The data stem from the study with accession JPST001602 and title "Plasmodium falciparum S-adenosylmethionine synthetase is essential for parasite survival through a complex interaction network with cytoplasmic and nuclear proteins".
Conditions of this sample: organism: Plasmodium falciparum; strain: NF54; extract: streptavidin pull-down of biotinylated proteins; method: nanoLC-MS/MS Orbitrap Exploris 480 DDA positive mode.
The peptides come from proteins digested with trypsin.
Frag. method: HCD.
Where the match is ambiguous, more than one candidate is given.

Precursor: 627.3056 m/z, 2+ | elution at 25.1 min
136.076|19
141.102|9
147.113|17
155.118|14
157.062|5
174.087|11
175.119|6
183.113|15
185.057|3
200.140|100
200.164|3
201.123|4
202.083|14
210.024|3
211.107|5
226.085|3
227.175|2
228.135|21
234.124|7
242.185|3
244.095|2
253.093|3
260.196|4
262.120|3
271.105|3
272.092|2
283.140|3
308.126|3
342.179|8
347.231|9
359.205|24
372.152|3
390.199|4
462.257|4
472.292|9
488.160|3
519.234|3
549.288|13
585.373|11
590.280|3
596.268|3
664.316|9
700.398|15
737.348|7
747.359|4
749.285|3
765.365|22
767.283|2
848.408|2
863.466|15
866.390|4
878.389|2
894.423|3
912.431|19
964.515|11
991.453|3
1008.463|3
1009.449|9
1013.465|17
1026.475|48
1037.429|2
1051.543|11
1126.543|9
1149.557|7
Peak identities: y(1) 147.113; y(2) 260.196; y(3) 347.231; y(4) 462.257; y(5) 549.288; y(6) 664.316; y(7) 765.365; y(8) 912.431; y(9) 1026.475; b(2) 228.135; b(3) 342.179; y(2)-H2O 242.185; y(7)-H2O 747.359; y(8)-H2O 894.423; y(9)-H2O 1008.463; y(9)-NH3 1009.449; b(2)-NH3 211.107; a(2) 200.140; int SL-H2O 183.113; int SL 201.123; int NF-CO 234.124; int NF 262.120
Rank 1: NINFTDSDSLK (prob. 0.99)
Modified residues: none
Molecular formula: C53H84N14O21
Calculated monoisotopic mass: 1252.5935 Da
Mass error: +2.5 ppm
Measured neutral mass: 1252.597 Da
Probably co-isolated: NSSTYDIIPSR, 2+, precursor 626.81. Ions: y(1) 175.119; b(2) 202.083; y(3) 359.205; y(4) 472.292; y(5) 585.373; y(6) 700.398; y(7) 863.466; y(8) 964.515; y(9) 1051.543